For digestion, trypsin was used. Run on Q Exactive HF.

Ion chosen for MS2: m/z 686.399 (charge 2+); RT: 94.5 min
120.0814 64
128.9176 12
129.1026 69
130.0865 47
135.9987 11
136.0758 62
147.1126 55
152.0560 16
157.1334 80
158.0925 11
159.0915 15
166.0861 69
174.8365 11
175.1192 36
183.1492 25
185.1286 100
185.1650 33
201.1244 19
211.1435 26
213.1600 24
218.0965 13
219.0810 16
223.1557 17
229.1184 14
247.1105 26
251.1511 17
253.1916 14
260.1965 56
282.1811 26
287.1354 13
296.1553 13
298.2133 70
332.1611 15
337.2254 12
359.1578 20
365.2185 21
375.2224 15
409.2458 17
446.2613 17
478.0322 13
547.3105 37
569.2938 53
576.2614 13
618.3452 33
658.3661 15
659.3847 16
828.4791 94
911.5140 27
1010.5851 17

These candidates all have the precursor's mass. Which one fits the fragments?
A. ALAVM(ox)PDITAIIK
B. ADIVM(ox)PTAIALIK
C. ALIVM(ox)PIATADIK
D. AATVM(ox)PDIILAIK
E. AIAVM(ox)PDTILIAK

C

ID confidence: high
Fragment ions: 129.1026 = y(1)-18 | 130.0865 = y(1)-17 | 147.1126 = y(1) | 157.1334 = a(2) | 185.1286 = b(2) | 260.1965 = y(2) | 282.1811 = internal-PIA | 298.2133 = b(3) | 359.1578 = internal-ATAD | 375.2224 = y(3) | 446.2613 = y(4) | 547.3105 = y(5) | 569.2938 = internal-PIATAD | 618.3452 = y(6) | 828.4791 = y(8) | 911.5140 = y(9)-64 | 1010.5851 = y(10)-64